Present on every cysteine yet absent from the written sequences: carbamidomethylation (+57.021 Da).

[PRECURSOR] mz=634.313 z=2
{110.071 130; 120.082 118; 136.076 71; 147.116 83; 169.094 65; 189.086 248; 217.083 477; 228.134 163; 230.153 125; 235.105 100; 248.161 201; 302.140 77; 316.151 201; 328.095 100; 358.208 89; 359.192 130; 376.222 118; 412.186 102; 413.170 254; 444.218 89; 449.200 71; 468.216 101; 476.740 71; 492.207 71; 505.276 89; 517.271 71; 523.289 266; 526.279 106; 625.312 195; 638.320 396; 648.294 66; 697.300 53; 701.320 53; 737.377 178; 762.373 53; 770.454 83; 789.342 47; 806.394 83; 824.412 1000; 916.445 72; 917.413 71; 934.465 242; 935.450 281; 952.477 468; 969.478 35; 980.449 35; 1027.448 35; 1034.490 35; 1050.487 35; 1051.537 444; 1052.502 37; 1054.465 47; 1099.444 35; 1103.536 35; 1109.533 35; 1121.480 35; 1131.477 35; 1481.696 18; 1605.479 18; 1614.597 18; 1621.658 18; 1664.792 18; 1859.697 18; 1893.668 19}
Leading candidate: SEVQSVDFQTK
How sure: 99%
Calculated monoisotopic mass: 1266.6092 Da
Intensity explained: 73%
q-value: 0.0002
Stretches of unproven order: S1-E2
Annotated peaks:
120.082: Imm-F
147.116: y1
189.086: a2
217.083: b2
228.134: internal VQ
230.153: y2-H2O
248.161: y2
316.151: b3
358.208: y3-H2O
359.192: y3-NH3
376.222: y3
476.740: y8++
492.207: internal DFQT
505.276: y4-H2O
517.271: y9-H2O++
523.289: y4
526.279: y9++
625.312: precursor-H2O++
638.320: y5
737.377: y6
806.394: y7-H2O
824.412: y7
934.465: y8-H2O
935.450: y8-NH3
952.477: y8
1051.537: y9

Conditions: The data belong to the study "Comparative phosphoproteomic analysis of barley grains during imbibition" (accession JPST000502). Recorded for this sample: organism: Hordeum vulgare; strain: Golden Promise; material: embryo; extract: phosphopeptide enrichment (HAMMOC, titania). Digestion: trypsin. Mass spectrometer used: TripleTOF 5600.